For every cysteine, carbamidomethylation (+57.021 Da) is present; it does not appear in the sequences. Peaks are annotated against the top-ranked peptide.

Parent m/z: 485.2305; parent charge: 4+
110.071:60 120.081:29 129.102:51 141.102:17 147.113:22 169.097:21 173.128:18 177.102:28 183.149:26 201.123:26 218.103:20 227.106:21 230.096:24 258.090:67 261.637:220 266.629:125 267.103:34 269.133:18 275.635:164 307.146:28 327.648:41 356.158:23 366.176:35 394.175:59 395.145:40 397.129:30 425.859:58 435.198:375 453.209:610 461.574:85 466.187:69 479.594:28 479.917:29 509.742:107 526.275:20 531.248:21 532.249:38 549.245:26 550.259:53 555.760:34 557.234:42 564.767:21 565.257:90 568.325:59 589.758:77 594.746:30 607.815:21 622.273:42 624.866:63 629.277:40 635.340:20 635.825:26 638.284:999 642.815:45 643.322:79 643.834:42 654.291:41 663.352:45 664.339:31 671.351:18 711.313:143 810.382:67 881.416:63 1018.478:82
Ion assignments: 110.071: immonium H, 129.102: y1-H2O, 147.113: y1, 218.103: b4-H2O++, 227.106: b4++, 230.096: internal PC-CO, 258.090: internal PC, 266.629: b5-H2O++, 275.635: b5++, 307.146: y2, 327.648: y5++, 356.158: y6++, 366.176: b3, 394.175: y3, 425.859: y11+++, 435.198: b4-H2O, 453.209: b4, 466.187: internal PCHA, 509.742: y9++, 532.249: b5-H2O, 550.259: b5, 555.760: b10-H2O++, 557.234: y4, 564.767: b10++, 565.257: internal PCHAV, 589.758: y10++, 622.273: internal PCHAVG, 629.277: y11-H2O++, 638.284: y11++, 642.815: b12++, 654.291: y5, 663.352: b6, 711.313: y6, 810.382: y7, 881.416: y8, 1018.478: y9
First choice: HEVSPLPCHAVGPYSCK
Confidence: 0.99
Other contenders: -
Modifications: only the fixed ones
Formula: C84H128N24O25S2
Calculated monoisotopic mass: 1936.8924 Da
Precursor error: +0.3 ppm
Explained intensity: 78%
Cleavages seen: 14 of 16
Observed mass: 1936.893 Da

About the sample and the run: Sample conditions: run type: standard. Fragmentation technique: HCD. The peptides are synthetic standards.